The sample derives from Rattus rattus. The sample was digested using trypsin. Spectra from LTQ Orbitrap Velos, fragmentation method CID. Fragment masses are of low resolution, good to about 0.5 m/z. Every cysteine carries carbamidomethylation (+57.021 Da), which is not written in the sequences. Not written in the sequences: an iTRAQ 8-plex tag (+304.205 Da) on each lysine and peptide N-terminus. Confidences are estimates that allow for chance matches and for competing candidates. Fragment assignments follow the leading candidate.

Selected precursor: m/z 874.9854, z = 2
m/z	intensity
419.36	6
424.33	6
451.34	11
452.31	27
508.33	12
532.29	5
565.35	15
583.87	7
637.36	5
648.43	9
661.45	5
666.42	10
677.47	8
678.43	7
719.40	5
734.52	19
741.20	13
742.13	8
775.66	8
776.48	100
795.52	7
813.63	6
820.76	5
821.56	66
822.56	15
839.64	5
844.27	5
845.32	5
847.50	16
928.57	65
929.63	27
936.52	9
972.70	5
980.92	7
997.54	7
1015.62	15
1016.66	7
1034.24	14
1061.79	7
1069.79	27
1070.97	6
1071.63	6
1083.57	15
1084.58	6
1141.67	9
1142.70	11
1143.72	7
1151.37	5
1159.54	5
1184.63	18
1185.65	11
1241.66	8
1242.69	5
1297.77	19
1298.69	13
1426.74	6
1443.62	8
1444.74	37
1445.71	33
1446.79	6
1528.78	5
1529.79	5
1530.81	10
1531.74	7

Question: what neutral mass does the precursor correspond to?
1747.956 Da, the result of (m/z minus 1.00728) times 2.

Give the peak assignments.
y1: 451.34
y2: 508.33
y3: 637.36
y4: 734.52
y5: 821.56
y6: 936.52
y7: 1083.57
y8: 1184.63
y9: 1297.77
b1: 452.31
b2: 565.35
b3: 666.42
b4: 813.63
b5: 928.57
b6: 1015.62
b8: 1241.66
b9: 1298.69
y8-H2O++: 583.87
b3-H2O: 648.43
b4-H2O: 795.52
b6-H2O: 997.54
a1: 424.33
y5 isotope: 822.56
b5 isotope: 929.63
b6 isotope: 1016.66
y8 isotope: 1185.65
b8 isotope: 1242.69

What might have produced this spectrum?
{"FLTFDSPEGK": "99%"}

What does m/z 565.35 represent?
That peak, m/z 565.35, is b2: the first 2 residues (FL), charge 1+.

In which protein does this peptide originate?
Threonine--tRNA ligase, mitochondrial (Tars2, Q68FW7, Rattus norvegicus), residues 124 to 133.

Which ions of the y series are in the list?
y1, y2, y3, y4, y5, y6, y7, y8 and y9.

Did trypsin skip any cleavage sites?
No missed sites.